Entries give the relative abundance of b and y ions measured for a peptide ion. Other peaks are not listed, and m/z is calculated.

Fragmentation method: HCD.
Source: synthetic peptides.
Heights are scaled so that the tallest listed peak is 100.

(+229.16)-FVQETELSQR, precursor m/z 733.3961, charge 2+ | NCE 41
175.119;89.7 y1
303.178;12.2 y2
377.239;93.5 b1
390.210;15.0 y3
476.307;59.8 b2
503.294;44.8 y4
604.366;41.1 b3
632.336;8.4 y5
733.384;100.0 y6
834.456;29.0 b5
862.427;11.2 y7
963.498;38.3 b6
990.485;15.9 y8
1076.583;4.7 b7
1089.553;18.7 y9
1163.615;3.7 b8
1291.673;11.2 b9

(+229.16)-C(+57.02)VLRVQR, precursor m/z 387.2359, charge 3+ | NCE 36
175.119;100.0 y1
279.677;4.0 y4(2+)
303.178;26.0 y2
336.219;6.0 y5(2+)
379.731;42.0 b4(2+)
385.753;18.0 y6(2+)
390.201;87.0 b1
402.246;45.0 y3
429.265;8.0 b5(2+)
489.269;66.0 b2
493.294;17.0 b6(2+)
558.347;3.0 y4
602.353;18.0 b3
671.431;3.0 y5

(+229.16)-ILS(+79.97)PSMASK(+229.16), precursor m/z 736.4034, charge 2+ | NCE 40
343.254;100.0 b1
376.276;62.0 y1
456.338;37.0 b2
463.308;38.0 y2
534.345;36.0 y3
665.385;19.0 y4
752.417;12.0 y5
849.470;60.0 y6

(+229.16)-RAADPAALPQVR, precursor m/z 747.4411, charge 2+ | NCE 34
175.119;15.0 y1
386.271;5.0 b1
441.753;2.0 b7(2+)
498.295;4.0 b8(2+)
499.299;4.0 y4
528.346;2.0 b3
610.851;4.0 b10(2+)
643.372;100.0 b4
660.385;2.0 b11(2+)
851.510;97.0 y8
882.500;2.0 b7
995.584;4.0 b8
1108.611;3.0 y11

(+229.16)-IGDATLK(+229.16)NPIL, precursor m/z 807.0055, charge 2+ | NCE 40
245.186;4.0 y2
342.239;7.0 y3
343.254;37.0 b1
400.276;13.0 b2
456.282;3.0 y4
515.303;100.0 b3
579.368;40.0 b7(2+)
586.340;22.0 b4
635.882;4.0 y10(2+)
636.390;91.0 b8(2+)
684.916;19.0 b9(2+)
687.387;36.0 b5
741.458;9.0 b10(2+)
800.472;21.0 b6
813.540;10.0 y5
926.624;4.0 y6
1027.671;2.0 y7
1098.708;7.0 y8
1157.729;3.0 b7
1213.735;3.0 y9
1270.757;5.0 y10
1271.772;6.0 b8

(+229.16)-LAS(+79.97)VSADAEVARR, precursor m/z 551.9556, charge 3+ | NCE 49
175.119;100.0 y1
201.632;3.0 y3(2+)
251.166;19.0 y4(2+)
315.688;6.0 y5(2+)
331.220;3.0 y2
343.254;59.0 b1
351.206;39.0 y6(2+)
402.257;7.0 y3
408.720;2.0 y7(2+)
414.291;41.0 b2
487.754;2.0 y9(2+)
501.326;29.0 y4
537.289;1.0 y10(2+)
630.368;2.0 y5
701.405;5.0 y6
974.501;1.0 y9

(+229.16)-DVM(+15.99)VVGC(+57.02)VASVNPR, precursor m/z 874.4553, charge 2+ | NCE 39
175.119;13.0 y1
272.172;31.0 y2
345.197;100.0 b1
386.215;8.0 y3
444.266;43.0 b2
485.283;5.0 y4
591.301;16.0 b3
643.352;7.0 y6
690.369;11.0 b4
742.421;8.0 y7
789.438;5.0 b5
846.459;3.0 b6
902.451;6.0 y8
959.473;29.0 y9
1006.490;3.0 b7
1058.541;20.0 y10
1105.558;1.0 b8
1157.609;11.0 y11

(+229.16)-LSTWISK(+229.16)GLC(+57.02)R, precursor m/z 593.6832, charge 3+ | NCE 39
175.119;100.0 y1
335.150;14.0 y2
343.254;67.0 b1
430.286;33.0 b2
431.760;12.0 y5(2+)
448.234;5.0 y3
475.276;21.0 y6(2+)
505.255;27.0 y4
531.334;76.0 b3
531.818;17.0 y7(2+)
624.858;27.0 y8(2+)
637.897;39.0 b7(2+)
666.408;67.0 b8(2+)
675.382;27.0 y9(2+)
717.413;66.0 b4
718.898;92.0 y10(2+)
722.950;37.0 b9(2+)
802.965;49.0 b10(2+)
830.497;21.0 b5
862.513;5.0 y5
917.529;7.0 b6
949.545;21.0 y6
1062.629;10.0 y7
1248.708;5.0 y8

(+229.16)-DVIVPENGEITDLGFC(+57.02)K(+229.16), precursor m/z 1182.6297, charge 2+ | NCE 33
345.197;36.0 b1
376.276;11.0 y1
444.266;65.0 b2
536.306;15.0 y2
557.350;100.0 b3
656.418;62.0 b4
683.375;8.0 y3
740.396;25.0 y4
853.480;32.0 y5
854.924;1.0 y13(2+)
882.513;3.0 b6
968.507;10.0 y6
996.556;2.0 b7
1069.555;15.0 y7
1182.620;27.0 b9
1295.704;1.0 b10
1311.682;2.0 y9
1368.703;6.0 y10
1482.746;5.0 y11
1511.779;2.0 b12
1611.789;2.0 y12
1708.841;23.0 y13
1807.910;3.0 y14

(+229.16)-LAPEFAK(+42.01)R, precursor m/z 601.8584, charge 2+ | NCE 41
175.119;88.0 y1
343.254;100.0 b1
345.224;7.0 y2
395.216;2.0 y6(2+)
414.291;94.0 b2
416.262;8.0 y3
511.344;3.0 b3
563.330;36.0 y4
640.387;51.0 b4
692.373;7.0 y5
787.455;26.0 b5
789.425;41.0 y6
858.492;12.0 b6
860.462;31.0 y7

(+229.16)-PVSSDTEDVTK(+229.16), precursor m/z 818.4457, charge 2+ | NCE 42
327.223;16.0 b1
376.276;100.0 y1
426.291;82.0 b2
477.323;80.0 y2
513.323;36.0 b3
576.392;77.0 y3
600.355;13.0 b4
691.419;22.0 y4
715.382;65.0 b5
816.430;11.0 b6
820.461;7.0 y5
921.509;17.0 y6
945.473;10.0 b7
1036.536;5.0 y7
1060.500;45.0 b8
1123.568;5.0 y8
1159.568;6.0 b9
1210.600;6.0 y9
1260.616;2.0 b10
1309.668;2.0 y10

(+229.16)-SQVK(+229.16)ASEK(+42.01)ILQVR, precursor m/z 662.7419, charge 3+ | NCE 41
175.119;84.0 y1
274.187;15.0 y2
317.202;30.0 b1
402.246;14.0 y3
445.261;42.0 b2
451.297;24.0 b4(2+)
486.816;15.0 b5(2+)
515.330;20.0 y4
530.332;13.0 b6(2+)
544.329;24.0 b3
594.853;46.0 b7(2+)
628.414;11.0 y5
679.906;100.0 b8(2+)
721.948;11.0 y10(2+)
736.448;36.0 b9(2+)
771.482;10.0 y11(2+)
792.990;11.0 b10(2+)
798.520;20.0 y6
835.512;7.0 y12(2+)
857.019;6.0 b11(2+)
927.562;7.0 y7
1014.594;18.0 y8
1085.631;24.0 y9
1188.699;3.0 b7